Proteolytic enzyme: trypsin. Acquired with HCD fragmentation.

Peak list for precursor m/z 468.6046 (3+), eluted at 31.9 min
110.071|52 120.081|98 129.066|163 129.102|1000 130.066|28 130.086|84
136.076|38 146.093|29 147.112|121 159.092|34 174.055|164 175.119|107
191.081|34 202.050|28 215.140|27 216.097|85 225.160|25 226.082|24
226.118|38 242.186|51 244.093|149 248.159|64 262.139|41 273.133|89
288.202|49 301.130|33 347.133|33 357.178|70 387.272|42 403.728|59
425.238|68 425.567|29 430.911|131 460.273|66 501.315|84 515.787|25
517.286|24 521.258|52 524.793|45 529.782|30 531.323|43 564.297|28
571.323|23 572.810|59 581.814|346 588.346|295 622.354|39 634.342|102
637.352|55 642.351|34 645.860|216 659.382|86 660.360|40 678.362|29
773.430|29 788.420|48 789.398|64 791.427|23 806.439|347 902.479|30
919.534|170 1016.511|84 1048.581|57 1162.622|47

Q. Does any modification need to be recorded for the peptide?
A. No modifications to list.

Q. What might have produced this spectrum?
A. LKNELFQRLDK (confident, 99%)

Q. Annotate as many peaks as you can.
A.
immonium F: 120.081
y1-H2O: 129.102
y1-NH3: 130.086
y1: 147.112
b2-NH3: 225.160
b2: 242.186
y2: 262.139
internal NEL: 357.178
y6^2: 403.728
y10^3: 430.911
y7^2: 460.273
y8-H2O^2: 515.787
y8^2: 524.793
y4: 531.323
y9-H2O^2: 572.810
y9^2: 581.814
y10-NH3^2: 637.352
y5-NH3: 642.351
y10^2: 645.860
y5: 659.382
y7: 919.534
y8: 1048.581
y9: 1162.622